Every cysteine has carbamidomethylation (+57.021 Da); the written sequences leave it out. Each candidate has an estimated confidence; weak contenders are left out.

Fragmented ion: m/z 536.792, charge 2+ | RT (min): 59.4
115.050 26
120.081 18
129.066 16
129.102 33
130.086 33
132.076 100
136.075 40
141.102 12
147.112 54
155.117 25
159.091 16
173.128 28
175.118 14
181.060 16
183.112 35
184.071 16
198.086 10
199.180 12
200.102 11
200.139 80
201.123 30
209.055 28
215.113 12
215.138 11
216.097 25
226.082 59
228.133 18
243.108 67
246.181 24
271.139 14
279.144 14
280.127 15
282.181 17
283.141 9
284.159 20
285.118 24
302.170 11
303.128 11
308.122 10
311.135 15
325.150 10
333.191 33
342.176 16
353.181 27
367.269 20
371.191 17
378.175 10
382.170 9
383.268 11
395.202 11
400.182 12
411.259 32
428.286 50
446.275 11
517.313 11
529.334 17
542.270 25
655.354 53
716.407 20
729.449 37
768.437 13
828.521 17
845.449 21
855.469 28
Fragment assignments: 147.112 [y1], 333.191 [y2], 446.275 [y3], 517.313 [y4], 716.407 [y6], 845.449 [y7], 228.133 [b2], 129.102 [y1-H2O], 130.086 [y1-NH3], 200.139 [a2], 159.091 [imm(W)]
Proposed peptides:
1) NLEAQALWK	very strong
Elemental formula: C49H77N13O14 | Calculated monoisotopic mass: 1071.5713 Da | Backbone bonds with an ion: 6 of 8 | Cleavage: one end was not made by the enzyme | Residues whose order the peaks leave open: N1-L2, A4-Q5

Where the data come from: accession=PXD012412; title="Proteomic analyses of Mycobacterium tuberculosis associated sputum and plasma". The study covers Mycobacterium tuberculosis and Homo sapiens. Sample conditions: extract: FASP tryptic digest. Proteins were subjected to digestion with trypsin. Acquisition: HCD on Q Exactive.